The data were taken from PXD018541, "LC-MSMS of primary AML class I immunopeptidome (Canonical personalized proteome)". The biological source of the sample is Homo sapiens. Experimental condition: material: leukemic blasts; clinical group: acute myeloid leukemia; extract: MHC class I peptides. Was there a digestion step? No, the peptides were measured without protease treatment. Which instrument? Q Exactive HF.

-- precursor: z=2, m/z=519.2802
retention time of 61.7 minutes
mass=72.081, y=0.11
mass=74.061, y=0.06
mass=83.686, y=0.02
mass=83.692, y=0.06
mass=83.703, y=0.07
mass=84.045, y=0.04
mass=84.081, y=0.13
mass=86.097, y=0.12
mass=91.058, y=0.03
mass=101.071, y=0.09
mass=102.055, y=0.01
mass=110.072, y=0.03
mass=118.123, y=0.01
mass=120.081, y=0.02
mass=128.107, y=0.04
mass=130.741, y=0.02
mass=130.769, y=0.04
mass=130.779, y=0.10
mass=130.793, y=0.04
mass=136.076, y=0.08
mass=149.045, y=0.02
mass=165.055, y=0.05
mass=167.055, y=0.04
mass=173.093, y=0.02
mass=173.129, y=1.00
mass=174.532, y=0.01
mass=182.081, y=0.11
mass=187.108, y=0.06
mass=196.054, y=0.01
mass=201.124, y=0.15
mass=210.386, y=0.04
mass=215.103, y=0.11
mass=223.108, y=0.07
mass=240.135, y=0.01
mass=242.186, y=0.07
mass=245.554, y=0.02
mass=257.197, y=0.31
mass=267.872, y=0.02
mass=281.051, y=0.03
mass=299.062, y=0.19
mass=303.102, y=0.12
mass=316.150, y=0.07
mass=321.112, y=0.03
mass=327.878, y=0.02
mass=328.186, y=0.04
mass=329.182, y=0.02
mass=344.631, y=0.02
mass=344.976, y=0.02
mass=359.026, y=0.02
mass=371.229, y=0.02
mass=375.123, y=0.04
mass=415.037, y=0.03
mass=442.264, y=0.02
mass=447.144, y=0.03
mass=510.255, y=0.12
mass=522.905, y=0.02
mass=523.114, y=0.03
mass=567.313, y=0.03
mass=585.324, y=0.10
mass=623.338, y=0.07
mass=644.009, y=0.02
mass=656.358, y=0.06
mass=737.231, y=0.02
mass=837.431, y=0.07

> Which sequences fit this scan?
TVDVLKEAY (high)

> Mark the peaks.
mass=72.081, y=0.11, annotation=imm(V)
mass=74.061, y=0.06, annotation=a1
mass=83.686, y=0.02, annotation=?
mass=83.692, y=0.06, annotation=?
mass=83.703, y=0.07, annotation=?
mass=84.045, y=0.04, annotation=imm(E-H2O)
mass=84.081, y=0.13, annotation=imm(K-NH3)
mass=86.097, y=0.12, annotation=imm(L/I)
mass=91.058, y=0.03, annotation=?
mass=101.071, y=0.09, annotation=?
mass=102.055, y=0.01, annotation=imm(E)
mass=110.072, y=0.03, annotation=?
mass=118.123, y=0.01, annotation=?
mass=120.081, y=0.02, annotation=?
mass=128.107, y=0.04, annotation=?
mass=130.741, y=0.02, annotation=?
mass=130.769, y=0.04, annotation=?
mass=130.779, y=0.10, annotation=?
mass=130.793, y=0.04, annotation=?
mass=136.076, y=0.08, annotation=imm(Y)
mass=149.045, y=0.02, annotation=?
mass=165.055, y=0.05, annotation=?
mass=167.055, y=0.04, annotation=?
mass=173.093, y=0.02, annotation=?
mass=173.129, y=1.00, annotation=a2
mass=174.532, y=0.01, annotation=?
mass=182.081, y=0.11, annotation=y1
mass=187.108, y=0.06, annotation=int(VD-CO)
mass=196.054, y=0.01, annotation=?
mass=201.124, y=0.15, annotation=b2
mass=210.386, y=0.04, annotation=?
mass=215.103, y=0.11, annotation=int(VD)
mass=223.108, y=0.07, annotation=?
mass=240.135, y=0.01, annotation=?
mass=242.186, y=0.07, annotation=int(LK)
mass=245.554, y=0.02, annotation=?
mass=257.197, y=0.31, annotation=?
mass=267.872, y=0.02, annotation=?
mass=281.051, y=0.03, annotation=?
mass=299.062, y=0.19, annotation=?
mass=303.102, y=0.12, annotation=?
mass=316.150, y=0.07, annotation=b3
mass=321.112, y=0.03, annotation=?
mass=327.878, y=0.02, annotation=?
mass=328.186, y=0.04, annotation=int(DVL)
mass=329.182, y=0.02, annotation=int(KEA)
mass=344.631, y=0.02, annotation=?
mass=344.976, y=0.02, annotation=?
mass=359.026, y=0.02, annotation=?
mass=371.229, y=0.02, annotation=int(LKE)
mass=375.123, y=0.04, annotation=?
mass=415.037, y=0.03, annotation=?
mass=442.264, y=0.02, annotation=int(LKEA)
mass=447.144, y=0.03, annotation=?
mass=510.255, y=0.12, annotation=y4
mass=522.905, y=0.02, annotation=?
mass=523.114, y=0.03, annotation=?
mass=567.313, y=0.03, annotation=?
mass=585.324, y=0.10, annotation=?
mass=623.338, y=0.07, annotation=y5
mass=644.009, y=0.02, annotation=?
mass=656.358, y=0.06, annotation=?
mass=737.231, y=0.02, annotation=?
mass=837.431, y=0.07, annotation=y7

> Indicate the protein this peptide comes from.
SUMO-interacting motif-containing protein 1 (SIMC1, Q8NDZ2), residues 520 to 528.

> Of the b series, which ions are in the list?
b2 and b3.

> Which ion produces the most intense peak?
For m/z 173.129, the assignment is a2: the first 2 residues (TV), charge 1+, minus CO.

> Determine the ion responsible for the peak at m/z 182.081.
m/z 182.081 is due to y1, that is, the last residue (Y), charge 1+.